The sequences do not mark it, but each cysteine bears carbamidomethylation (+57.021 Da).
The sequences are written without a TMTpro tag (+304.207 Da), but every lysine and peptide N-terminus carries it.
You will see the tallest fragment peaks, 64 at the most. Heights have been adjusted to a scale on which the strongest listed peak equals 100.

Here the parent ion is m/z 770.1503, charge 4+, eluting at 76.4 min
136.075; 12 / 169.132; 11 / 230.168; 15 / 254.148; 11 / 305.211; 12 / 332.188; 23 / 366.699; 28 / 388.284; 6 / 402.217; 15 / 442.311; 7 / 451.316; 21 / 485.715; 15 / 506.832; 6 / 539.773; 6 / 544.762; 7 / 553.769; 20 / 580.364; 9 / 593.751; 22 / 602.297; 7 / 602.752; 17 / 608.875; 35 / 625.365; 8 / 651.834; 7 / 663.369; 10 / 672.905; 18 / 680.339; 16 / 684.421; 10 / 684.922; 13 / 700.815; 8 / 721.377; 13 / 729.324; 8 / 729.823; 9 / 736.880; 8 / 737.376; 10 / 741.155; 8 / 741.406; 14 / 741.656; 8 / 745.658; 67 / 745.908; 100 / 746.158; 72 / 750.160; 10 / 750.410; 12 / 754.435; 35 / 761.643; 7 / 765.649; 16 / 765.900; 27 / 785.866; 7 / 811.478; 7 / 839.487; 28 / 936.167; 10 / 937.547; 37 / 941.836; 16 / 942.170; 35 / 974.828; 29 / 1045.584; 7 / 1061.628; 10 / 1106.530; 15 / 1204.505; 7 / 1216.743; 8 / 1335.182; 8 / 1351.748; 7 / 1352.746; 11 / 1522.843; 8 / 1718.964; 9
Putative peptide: RSDS(+79.97)ASSEPVGIYQGFEKK
Estimated confidence: almost certain, 98%
Alternatives: nothing close
Modifications: phosphorylation on S4
Calculated monoisotopic mass: 3076.6052 Da
Precursor mass error: -10.8 ppm
Intensity explained: 73%
Protein: Protein kinase C delta type (PRKCD, Q05655)
Protein positions: 301-319
Species: Homo sapiens
Measured neutral mass: 3076.572 Da
Order not fixed by the main ion series: R1-D3, S4-S6, S7-E8, P9-V10
Ions assigned:
136.075; 12 "imm(Y)" / 169.132; 11 "unknown" / 230.168; 15 "unknown" / 254.148; 11 "PVG internal" / 305.211; 12 "tag ion" / 332.188; 23 "b3 2+" / 366.699; 28 "b4-H3PO4 2+" / 388.284; 6 "unknown" / 402.217; 15 "b5-H3PO4 2+" / 442.311; 7 "y2 2+" / 451.316; 21 "y1" / 485.715; 15 "b6-H2O 2+" / 506.832; 6 "y3 2+" / 539.773; 6 "unknown" / 544.762; 7 "unknown" / 553.769; 20 "b8-H3PO4 2+" / 580.364; 9 "y4 2+" / 593.751; 22 "b8-H2O 2+" / 602.297; 7 "b9-H3PO4 2+" / 602.752; 17 "b8 2+" / 608.875; 35 "y5 2+" / 625.365; 8 "y11 3+" / 651.834; 7 "b10-H3PO4 2+" / 663.369; 10 "b3" / 672.905; 18 "y6 2+" / 680.339; 16 "b11-H3PO4 2+" / 684.421; 10 "unknown" / 684.922; 13 "unknown" / 700.815; 8 "b10 2+" / 721.377; 13 "unknown" / 729.324; 8 "b11 2+" / 729.823; 9 "b11 2+ 13C" / 736.880; 8 "b12-H3PO4 2+" / 737.376; 10 "b12-H3PO4 2+ 13C" / 741.155; 8 "unknown" / 741.406; 14 "unknown" / 741.656; 8 "unknown" / 745.658; 67 "precursor-H3PO4 4+" / 745.908; 100 "precursor-H3PO4 4+ 13C" / 746.158; 72 "precursor-H3PO4 4+ 13C2" / 750.160; 10 "unknown" / 750.410; 12 "unknown" / 754.435; 35 "y7 2+" / 761.643; 7 "unknown" / 765.649; 16 "precursor-H2O 4+" / 765.900; 27 "precursor-NH3 4+" / 785.866; 7 "b12 2+" / 811.478; 7 "unknown" / 839.487; 28 "y9 2+" / 936.167; 10 "unknown" / 937.547; 37 "y11 2+" / 941.836; 16 "unknown" / 942.170; 35 "unknown" / 974.828; 29 "unknown" / 1045.584; 7 "y13 2+" / 1061.628; 10 "unknown" / 1106.530; 15 "b8-H3PO4" / 1204.505; 7 "b8" / 1216.743; 8 "y5" / 1335.182; 8 "unknown" / 1351.748; 7 "unknown" / 1352.746; 11 "unknown" / 1522.843; 8 "unknown" / 1718.964; 9 "unknown"

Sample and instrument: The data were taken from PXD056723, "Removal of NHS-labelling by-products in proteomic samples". Species listed for the study: Homo sapiens and Bos taurus. Sample conditions: strain: Expi293; material: cell line tryptic peptides; treatment: pooled quench conditions; extract: phosphopeptide enriched (Zr IMAC); pooled channels: Tris, hydroxylamine, methylamine quench. Digestion of the proteins employed trypsin. Instrument: Orbitrap Ascend, HCD.